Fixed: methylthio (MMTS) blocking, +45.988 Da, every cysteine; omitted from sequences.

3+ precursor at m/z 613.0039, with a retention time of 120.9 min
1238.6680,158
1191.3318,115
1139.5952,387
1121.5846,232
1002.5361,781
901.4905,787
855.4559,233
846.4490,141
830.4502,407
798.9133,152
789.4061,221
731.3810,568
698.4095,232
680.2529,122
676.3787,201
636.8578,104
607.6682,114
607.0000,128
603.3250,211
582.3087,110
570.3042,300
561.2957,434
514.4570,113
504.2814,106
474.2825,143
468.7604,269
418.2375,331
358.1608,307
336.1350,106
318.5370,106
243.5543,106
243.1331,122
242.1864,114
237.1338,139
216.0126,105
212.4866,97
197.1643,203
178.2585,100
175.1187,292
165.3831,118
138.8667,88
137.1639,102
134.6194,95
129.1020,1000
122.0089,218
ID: KLEDLVHTAVQELWR (confidence 0.99)
Modifications: none; Molecular formula: C83H133N23O24; Calculated mass: 1835.9894 Da; Intensity explained: 68%; Backbone bonds with an ion: 11 of 14; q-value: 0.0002; Source protein: Uncharacterized protein (Mp_5g00410, A0AAF6BDF8); Order not shown by the fragments: K1-L2, E3-D4, L13-W14
Peak annotations: y7 at 901.4905; y8 at 1002.5361; y5 at 731.3810; y9-H2O++ at 561.2957; y6 at 830.4502; y9 at 1139.5952; b7++ at 418.2375; int LED at 358.1608; y9++ at 570.3042; y1 at 175.1187; b8++ at 468.7604; b6 at 698.4095; y9-H2O at 1121.5846; y13-H2O++ at 789.4061; y4 at 603.3250; y11++ at 676.3787; y10 at 1238.6680; y3 at 474.2825; y14-NH3++ at 846.4490; int VH at 237.1338; precursor-H2O+++ at 607.0000; int LE at 243.1331; b2 at 242.1864; b5-NH3 at 582.3087; b9++ at 504.2814

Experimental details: The specimen is from Marchantia polymorpha. Enzyme used for proteolysis: trypsin. Recorded with HCD fragmentation (instrument: Orbitrap Exploris 480).